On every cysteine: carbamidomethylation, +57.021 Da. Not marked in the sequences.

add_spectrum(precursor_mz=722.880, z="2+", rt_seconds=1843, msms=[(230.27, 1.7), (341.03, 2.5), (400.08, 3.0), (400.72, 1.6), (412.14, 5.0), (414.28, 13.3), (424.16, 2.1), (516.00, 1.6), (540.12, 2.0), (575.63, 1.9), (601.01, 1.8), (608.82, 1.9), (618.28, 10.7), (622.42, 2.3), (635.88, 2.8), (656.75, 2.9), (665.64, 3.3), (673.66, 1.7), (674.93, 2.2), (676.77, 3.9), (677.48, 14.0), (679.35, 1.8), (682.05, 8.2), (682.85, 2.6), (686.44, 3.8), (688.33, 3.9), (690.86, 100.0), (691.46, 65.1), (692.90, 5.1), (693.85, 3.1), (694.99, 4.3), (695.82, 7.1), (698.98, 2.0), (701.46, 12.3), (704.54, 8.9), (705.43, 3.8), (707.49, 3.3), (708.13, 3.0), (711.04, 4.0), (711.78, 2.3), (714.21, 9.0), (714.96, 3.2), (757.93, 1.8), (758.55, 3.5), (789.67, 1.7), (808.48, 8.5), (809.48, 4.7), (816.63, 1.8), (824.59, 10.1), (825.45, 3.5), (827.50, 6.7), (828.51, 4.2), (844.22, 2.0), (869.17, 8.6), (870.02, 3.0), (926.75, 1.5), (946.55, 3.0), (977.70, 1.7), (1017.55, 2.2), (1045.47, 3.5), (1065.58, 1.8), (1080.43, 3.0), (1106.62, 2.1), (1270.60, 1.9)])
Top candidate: M(ox)QLNDLRSAPGAR
Probability: 90%
Modified residues: oxidation on M1
Calculated mass: 1443.7252 Da
Backbone bonds with an ion: 3 of 12
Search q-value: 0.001
Neutral mass: 1443.745 Da
Order taken from the database: M1-D5, L6-A9, P10-A12
What each peak is:
y4	400.08
y8++	414.28
b5	618.28
y8	827.50
y8 isotope	828.51
b7-H2O	869.17
b7-H2O isotope	870.02
a8	946.55
a9	1017.55
b9	1045.47
b12	1270.60

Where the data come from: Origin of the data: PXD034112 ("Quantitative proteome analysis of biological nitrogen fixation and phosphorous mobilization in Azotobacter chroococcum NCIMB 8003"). Experimental condition: organism: Azotobacter chroococcum; strain: NCIMB 8003; material: cells. The sample was digested using trypsin. The spectra come from Orbitrap Fusion, and fragmentation was by CID. Fragments were measured at unit resolution, so match them within 0.5 m/z.